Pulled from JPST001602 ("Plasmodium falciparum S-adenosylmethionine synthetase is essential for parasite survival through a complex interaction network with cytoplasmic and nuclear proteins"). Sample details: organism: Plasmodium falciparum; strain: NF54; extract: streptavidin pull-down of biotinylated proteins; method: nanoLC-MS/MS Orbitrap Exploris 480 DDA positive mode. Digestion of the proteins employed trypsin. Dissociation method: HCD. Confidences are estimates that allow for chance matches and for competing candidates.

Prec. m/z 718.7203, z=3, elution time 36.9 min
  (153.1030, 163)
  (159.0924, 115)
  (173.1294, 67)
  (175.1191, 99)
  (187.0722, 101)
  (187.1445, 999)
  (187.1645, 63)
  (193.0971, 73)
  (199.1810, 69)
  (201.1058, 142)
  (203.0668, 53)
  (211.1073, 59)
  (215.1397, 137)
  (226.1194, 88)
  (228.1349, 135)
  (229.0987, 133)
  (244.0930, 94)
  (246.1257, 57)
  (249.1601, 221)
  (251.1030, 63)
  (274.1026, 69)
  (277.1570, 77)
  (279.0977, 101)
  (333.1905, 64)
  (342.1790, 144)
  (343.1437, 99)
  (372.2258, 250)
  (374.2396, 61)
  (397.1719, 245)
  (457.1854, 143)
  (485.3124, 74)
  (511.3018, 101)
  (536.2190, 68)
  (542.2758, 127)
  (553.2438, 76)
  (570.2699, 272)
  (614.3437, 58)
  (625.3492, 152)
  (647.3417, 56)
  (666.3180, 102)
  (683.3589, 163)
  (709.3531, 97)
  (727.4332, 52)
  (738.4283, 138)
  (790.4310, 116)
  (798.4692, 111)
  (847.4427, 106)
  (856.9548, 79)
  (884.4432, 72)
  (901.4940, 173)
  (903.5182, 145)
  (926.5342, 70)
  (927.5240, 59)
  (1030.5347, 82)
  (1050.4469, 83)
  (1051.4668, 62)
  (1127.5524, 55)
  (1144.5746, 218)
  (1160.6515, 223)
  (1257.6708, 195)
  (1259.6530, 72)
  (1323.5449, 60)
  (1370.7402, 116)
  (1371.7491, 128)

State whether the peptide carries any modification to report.
Negative.

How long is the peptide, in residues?
Length: 18 residues.

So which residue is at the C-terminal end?
Lysine (K).

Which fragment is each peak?
187.1445: a2, 215.1397: b2, 342.1790: int. NNL, 343.1437: int. PMN, 374.2396: y3, 457.1854: int. PMNN, 511.3018: y4, 570.2699: int. PMNNL, 625.3492: y5, 647.3417: y16+++, 683.3589: int. PMNNLI, 738.4283: y6, 790.4310: y13-H2O++, 847.4427: y14-H2O++, 901.4940: y7, 1030.5347: y8, 1127.5524: y9-NH3, 1144.5746: y9, 1257.6708: y10, 1370.7402: y11, 1371.7491: y11 isotope

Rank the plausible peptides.
1) TLPMNNLIINEYINHNIK, 99%